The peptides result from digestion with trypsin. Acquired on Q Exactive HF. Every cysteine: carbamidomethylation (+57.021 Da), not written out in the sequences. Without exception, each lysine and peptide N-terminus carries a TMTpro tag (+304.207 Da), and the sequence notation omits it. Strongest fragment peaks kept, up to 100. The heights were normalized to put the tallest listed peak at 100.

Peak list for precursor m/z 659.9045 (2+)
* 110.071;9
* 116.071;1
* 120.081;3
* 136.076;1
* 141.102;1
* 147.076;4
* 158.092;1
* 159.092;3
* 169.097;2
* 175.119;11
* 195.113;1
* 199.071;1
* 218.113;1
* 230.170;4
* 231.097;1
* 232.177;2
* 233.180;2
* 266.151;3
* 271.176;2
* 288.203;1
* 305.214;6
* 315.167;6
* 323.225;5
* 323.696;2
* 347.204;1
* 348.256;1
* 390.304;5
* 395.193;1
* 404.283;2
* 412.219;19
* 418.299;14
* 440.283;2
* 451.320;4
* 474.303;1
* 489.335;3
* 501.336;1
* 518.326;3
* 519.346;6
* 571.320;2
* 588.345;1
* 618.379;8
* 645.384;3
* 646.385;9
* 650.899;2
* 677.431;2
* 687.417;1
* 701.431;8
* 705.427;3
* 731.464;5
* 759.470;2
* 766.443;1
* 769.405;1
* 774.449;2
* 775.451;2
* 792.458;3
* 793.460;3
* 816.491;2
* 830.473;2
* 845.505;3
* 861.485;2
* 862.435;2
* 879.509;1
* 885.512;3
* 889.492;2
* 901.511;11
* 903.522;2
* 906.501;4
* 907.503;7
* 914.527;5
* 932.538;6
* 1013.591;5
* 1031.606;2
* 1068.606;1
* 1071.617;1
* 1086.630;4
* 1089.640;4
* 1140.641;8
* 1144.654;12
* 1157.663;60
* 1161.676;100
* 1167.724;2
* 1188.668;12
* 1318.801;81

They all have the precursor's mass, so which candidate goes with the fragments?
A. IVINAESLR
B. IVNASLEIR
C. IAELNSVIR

Pick C, IAELNSVIR.

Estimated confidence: 0.99
Interpreted peaks: 158.092 y1-NH3; 175.119 y1; 271.176 y2-NH3; 288.203 y2; 305.214 whole tag; 390.304 a1; 418.299 b1; 474.303 y4; 489.335 b2; 571.320 y5-NH3; 588.345 y5; 618.379 b3; 650.899 precursor-H2O(2+); 701.431 y6; 731.464 b4; 830.473 y7; 845.505 b5; 901.511 y8; 914.527 b6-H2O; 932.538 b6; 1013.591 b7-H2O; 1031.606 b7; 1318.801 precursor